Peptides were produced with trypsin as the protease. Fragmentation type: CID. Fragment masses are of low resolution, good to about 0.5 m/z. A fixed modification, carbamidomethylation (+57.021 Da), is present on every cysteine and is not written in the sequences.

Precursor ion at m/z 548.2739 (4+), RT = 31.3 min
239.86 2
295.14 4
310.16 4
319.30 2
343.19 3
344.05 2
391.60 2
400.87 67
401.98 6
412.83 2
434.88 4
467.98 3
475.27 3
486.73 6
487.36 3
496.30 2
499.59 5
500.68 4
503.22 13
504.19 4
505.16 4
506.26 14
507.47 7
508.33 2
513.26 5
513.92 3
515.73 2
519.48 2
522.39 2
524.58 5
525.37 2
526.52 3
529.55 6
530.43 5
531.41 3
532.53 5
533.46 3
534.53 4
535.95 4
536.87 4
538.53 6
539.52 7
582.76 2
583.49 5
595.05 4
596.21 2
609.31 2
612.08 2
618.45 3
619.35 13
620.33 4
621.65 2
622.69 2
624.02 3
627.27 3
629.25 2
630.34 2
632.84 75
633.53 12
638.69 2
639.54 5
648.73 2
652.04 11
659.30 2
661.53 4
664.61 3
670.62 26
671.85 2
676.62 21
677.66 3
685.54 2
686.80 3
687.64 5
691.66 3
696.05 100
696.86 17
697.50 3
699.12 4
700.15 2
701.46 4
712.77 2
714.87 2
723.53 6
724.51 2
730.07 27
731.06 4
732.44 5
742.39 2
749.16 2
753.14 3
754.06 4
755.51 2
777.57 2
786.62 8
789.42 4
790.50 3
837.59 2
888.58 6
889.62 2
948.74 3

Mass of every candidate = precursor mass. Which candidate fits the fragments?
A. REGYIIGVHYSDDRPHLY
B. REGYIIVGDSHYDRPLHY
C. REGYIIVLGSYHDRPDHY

Result: A, REGYIIGVHYSDDRPHLY.

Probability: 0.99
Fragment ions: 295.14 y2, 400.87 y6++, 652.04 y10++, 730.07 y12++, 786.62 y13++, 506.26 b4, 619.35 b5, 732.44 b6, 789.42 b7, 888.58 b8, 696.05 b12++, 632.84 b16+++, 670.62 b17+++, 620.33 b5 isotope, 790.50 b7 isotope, 889.62 b8 isotope